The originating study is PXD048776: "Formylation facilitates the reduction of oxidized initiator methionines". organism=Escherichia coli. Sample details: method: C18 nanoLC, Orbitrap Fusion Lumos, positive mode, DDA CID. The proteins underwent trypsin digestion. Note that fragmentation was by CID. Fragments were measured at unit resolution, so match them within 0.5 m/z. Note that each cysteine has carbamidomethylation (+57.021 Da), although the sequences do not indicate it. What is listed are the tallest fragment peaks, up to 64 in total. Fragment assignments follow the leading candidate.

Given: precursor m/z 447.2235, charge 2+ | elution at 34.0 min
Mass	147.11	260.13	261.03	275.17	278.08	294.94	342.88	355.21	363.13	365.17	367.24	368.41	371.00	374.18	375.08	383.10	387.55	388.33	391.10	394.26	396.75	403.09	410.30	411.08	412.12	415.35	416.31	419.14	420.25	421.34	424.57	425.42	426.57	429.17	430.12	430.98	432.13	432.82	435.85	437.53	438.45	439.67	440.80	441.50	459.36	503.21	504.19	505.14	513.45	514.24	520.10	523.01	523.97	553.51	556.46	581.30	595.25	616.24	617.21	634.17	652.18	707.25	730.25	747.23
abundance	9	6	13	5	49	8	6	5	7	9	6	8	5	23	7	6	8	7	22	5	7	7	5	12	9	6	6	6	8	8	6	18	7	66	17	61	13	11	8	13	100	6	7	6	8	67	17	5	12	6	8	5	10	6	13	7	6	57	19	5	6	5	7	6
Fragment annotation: 147.11 y1 | 260.13 y2 | 374.18 y3 | 503.21 y4 | 616.24 y5 | 278.08 b2 | 391.10 b3 | 520.10 b4 | 634.17 b5 | 747.23 b6 | 261.03 b2-17 | 363.13 a3 | 438.45 precursor-18^2 | 375.08 y3 13C | 504.19 y4 13C
First choice: M(+31.99)NIENLK
Est. probability: 0.90
Elemental formula: C36H64N10O14S; Matched intensity: 44%; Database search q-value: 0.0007; From protein: Protein GnsB (gnsB, P77695); Position in protein: 1-7; Species: Escherichia coli; Neutral mass: 892.432 Da; Order taken from the database: M1-N2